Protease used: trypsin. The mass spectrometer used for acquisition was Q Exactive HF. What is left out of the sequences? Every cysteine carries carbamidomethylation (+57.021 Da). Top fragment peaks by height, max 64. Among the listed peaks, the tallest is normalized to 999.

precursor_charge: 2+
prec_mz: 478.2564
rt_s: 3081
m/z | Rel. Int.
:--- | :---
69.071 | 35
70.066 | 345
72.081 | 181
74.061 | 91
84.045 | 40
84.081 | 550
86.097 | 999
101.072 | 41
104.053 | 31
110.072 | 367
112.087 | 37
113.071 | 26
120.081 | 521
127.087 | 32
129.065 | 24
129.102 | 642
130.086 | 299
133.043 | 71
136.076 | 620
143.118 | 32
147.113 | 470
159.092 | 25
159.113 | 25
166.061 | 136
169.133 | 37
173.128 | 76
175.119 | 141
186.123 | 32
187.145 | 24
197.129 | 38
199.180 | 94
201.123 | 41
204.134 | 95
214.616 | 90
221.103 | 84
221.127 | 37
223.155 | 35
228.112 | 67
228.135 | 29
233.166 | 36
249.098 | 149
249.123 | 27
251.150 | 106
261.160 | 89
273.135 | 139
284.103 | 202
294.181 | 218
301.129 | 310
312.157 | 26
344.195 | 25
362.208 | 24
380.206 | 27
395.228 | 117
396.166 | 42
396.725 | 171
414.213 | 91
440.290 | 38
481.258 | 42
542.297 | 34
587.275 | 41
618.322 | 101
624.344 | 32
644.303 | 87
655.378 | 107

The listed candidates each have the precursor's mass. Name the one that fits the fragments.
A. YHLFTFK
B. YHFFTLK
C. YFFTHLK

YHLFTFK, choice A. b and y ions matched: 8 for A, 4 for B and 2 for C.

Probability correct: 99%
Peak labels: imm. T = 74.06, imm. K-NH3 = 84.08, imm. L/I = 86.10, imm. H = 110.07, imm. F = 120.08, y1-H2O = 129.10, y1-NH3 = 130.09, imm. Y = 136.08, y1 = 147.11, int FT-CO = 221.13, int HL-CO = 223.16, int LF-CO = 233.17, int FT = 249.12, int HL = 251.15, int LF = 261.16, a2 = 273.14, y2 = 294.18, b2 = 301.13, int LFT-H2O = 344.20, int LFT = 362.21, y3 = 395.23, y6++ = 396.73, b3 = 414.21, y4 = 542.30, y5 = 655.38